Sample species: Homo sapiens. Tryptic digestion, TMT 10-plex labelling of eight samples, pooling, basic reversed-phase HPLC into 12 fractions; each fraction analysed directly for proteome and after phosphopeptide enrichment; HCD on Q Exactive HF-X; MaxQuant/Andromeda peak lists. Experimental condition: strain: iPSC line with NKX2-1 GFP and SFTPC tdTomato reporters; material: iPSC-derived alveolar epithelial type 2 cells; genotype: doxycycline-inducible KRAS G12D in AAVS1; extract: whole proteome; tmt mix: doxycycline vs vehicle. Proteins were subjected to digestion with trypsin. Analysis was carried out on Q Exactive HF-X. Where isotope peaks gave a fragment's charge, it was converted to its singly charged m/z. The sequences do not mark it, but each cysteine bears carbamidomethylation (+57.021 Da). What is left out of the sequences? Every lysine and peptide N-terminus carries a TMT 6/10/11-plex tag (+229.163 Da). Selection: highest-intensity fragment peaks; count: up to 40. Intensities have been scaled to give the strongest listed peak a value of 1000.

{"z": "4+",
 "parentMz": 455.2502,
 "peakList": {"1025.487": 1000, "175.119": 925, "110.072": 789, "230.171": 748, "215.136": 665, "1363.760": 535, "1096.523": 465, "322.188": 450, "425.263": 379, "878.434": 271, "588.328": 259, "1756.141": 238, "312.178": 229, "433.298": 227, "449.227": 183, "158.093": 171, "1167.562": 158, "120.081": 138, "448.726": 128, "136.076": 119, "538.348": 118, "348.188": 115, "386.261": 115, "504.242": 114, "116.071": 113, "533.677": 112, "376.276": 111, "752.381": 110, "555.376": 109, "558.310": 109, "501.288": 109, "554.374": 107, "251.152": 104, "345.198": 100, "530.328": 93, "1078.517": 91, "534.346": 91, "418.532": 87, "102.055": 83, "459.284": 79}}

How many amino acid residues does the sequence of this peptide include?
Peptide length = 15 residues.

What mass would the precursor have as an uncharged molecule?
Using (m/z − 1.00728) × 4, the mass is 1816.972 Da.

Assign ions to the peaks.
1025.487 -> b8, 175.119 -> y1, 110.072 -> imm. H, 230.171 -> tag ion, 1096.523 -> b9, 425.263 -> y3, 878.434 -> b7-H2O, 312.178 -> y2, 158.093 -> y1-NH3, 1167.562 -> b10, 448.726 -> b7^2, 538.348 -> y4, 348.188 -> b5^2, 386.261 -> b2, 504.242 -> b8-H2O^2, 558.310 -> b4, 501.288 -> b3, 251.152 -> int LH, 1078.517 -> b9-H2O, 102.055 -> imm. E

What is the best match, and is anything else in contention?
VGN(deam)GHSNEAALILHR (confident, 99%)

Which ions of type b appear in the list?
b2, b3, b4, b5, b7, b8, b9 and b10.

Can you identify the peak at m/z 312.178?
That peak, m/z 312.178, is y2: the last 2 residues (HR), charge 1+.

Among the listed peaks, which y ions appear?
y1, y2, y3 and y4.

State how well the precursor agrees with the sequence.
Calculated m/z 455.2509 implies an error of -1.6 ppm.